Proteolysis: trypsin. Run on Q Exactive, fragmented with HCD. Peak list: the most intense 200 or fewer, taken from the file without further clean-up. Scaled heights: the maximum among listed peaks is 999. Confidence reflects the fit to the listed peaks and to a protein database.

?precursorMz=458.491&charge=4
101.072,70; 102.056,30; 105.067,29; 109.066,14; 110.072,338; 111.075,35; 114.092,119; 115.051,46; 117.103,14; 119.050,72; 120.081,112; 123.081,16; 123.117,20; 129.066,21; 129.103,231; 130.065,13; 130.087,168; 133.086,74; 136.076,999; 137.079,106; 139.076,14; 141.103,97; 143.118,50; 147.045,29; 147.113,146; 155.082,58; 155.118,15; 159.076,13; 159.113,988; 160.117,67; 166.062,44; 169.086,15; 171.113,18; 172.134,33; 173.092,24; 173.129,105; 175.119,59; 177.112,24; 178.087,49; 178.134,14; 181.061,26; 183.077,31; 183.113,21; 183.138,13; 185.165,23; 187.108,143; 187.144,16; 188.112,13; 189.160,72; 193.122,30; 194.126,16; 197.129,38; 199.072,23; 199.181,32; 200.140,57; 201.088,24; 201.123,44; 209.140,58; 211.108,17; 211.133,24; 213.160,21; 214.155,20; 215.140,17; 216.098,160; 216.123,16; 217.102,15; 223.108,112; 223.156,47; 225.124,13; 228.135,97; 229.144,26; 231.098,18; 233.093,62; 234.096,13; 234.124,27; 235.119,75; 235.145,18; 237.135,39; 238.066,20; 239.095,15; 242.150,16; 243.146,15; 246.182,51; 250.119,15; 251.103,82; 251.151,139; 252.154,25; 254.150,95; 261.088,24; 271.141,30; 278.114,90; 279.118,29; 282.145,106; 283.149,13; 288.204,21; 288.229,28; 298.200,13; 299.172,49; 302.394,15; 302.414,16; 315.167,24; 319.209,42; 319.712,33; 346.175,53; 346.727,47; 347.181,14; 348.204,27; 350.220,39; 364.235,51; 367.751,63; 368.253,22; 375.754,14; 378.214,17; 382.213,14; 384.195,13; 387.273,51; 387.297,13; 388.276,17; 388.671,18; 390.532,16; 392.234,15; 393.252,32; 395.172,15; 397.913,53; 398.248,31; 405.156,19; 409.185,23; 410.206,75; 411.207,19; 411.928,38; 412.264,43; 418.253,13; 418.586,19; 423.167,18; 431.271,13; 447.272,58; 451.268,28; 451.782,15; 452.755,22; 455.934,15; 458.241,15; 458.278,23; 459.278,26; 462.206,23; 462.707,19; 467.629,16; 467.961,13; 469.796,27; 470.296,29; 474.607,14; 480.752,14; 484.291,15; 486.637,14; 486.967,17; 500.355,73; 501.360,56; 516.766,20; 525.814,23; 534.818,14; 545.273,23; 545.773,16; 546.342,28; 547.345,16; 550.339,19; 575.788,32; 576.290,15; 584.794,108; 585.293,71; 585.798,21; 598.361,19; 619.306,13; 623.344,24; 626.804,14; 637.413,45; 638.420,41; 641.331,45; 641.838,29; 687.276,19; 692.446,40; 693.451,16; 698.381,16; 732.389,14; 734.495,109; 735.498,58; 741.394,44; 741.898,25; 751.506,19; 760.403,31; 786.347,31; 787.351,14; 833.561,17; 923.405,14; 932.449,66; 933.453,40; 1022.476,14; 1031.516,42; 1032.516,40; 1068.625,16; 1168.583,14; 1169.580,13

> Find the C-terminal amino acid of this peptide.
Lysine (K)

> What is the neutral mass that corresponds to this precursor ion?
1829.935 Da, where the mass equals 4 times (m/z − 1.00728).

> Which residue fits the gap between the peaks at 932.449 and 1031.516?
Observed 99.067, residue mass 99.068, matched to valine (V).

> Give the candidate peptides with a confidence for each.
SVYSILHVGDHTEFVK
Conf.: 99%

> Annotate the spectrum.
mz,ion
102.056,Imm-E
110.072,Imm-H
111.075,Imm-H iso1
120.081,Imm-F
129.103,y1-H2O
130.087,y1-NH3
136.076,Imm-Y
137.079,Imm-Y iso1
147.113,y1
159.113,a2
160.117,a2 iso1
173.129,SI-CO internal
183.113,SI-H2O internal
187.108,b2
188.112,b2 iso1
197.129,y3^2+
201.123,SI internal
209.140,HV-CO internal
223.108,YS-CO internal
223.156,LH-CO internal
231.098,TE internal
233.093,YS-H2O internal
234.096,YS-H2O internal iso1
237.135,HV internal
246.182,y2
251.103,YS internal
251.151,LH internal
252.154,LH internal iso1
350.220,LHV internal
364.235,ILH internal
393.252,y3
409.185,HVGD internal
451.268,SILH internal
575.788,y10-H2O^2+
576.290,y10-H2O^2+ iso1
584.794,y10^2+
585.293,y10^2+ iso1
585.798,y10^2+ iso2
623.344,y5
641.331,y11^2+
641.838,y11^2+ iso1
732.389,y13-H2O^2+
741.394,y13^2+
741.898,y13^2+ iso1
760.403,y6
932.449,y8
933.453,y8 iso1
1031.516,y9
1032.516,y9 iso1
1168.583,y10
1169.580,y10 iso1

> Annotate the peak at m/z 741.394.
m/z 741.394 is assigned as y13^2+, that is, the last 13 residues (SILHVGDHTEFVK), charge 2+.

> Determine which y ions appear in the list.
y1, y2, y3, y5, y6, y8, y9, y10, y11 and y13.

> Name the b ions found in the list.
b2.

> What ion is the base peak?
That peak, m/z 136.076, is Imm-Y: the immonium ion of tyrosine.